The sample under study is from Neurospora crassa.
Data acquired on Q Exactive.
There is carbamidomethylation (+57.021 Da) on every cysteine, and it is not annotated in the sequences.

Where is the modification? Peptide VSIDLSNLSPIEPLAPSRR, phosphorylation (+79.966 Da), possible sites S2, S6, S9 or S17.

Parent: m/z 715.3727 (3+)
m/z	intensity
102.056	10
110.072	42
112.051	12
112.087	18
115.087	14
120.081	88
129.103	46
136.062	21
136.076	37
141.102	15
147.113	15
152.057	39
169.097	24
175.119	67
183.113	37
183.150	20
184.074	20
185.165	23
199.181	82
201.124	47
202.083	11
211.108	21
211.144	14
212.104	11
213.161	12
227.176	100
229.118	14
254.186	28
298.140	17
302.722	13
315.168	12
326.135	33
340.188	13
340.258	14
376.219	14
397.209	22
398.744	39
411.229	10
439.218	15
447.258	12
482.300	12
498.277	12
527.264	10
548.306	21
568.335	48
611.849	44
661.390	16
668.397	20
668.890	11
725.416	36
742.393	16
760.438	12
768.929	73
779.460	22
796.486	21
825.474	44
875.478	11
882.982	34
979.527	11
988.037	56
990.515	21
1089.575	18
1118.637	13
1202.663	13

It sits on S2: VS[+79.9663]IDLSNLSPIEPLAPSRR. On the basis of y14++ at 768.929, y15++ at 825.474 and y16++ at 882.982, the site that fits is S2, not S6. Placement on S2 fits y11++ at 611.849, y14++ at 768.929 and y15++ at 825.474; placement on S9 does not. The assignment to S2 agrees with y11++ at 611.849, y14++ at 768.929 and y15++ at 825.474, while the assignment to S17 does not.

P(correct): 99%
Fragment annotation: y1 at 175.119 | y7 at 796.486 | y7++ at 398.744 | y10++ at 568.335 | y11++ at 611.849 | y12++ at 668.397 | y13++ at 725.416 | y14++ at 768.929 | y15++ at 825.474 | y16++ at 882.982 | y4-NH3 at 498.277 | y7-NH3 at 779.460 | y10-NH3 at 1118.637 | b2-H3PO4 at 169.097 | b4-H3PO4 at 397.209 | int LSN at 315.168 | int PIE at 340.188 | int EPLA at 411.229 | imm(E) at 102.056 | imm(R-NH3) at 112.087 | y12++ M+1 at 668.890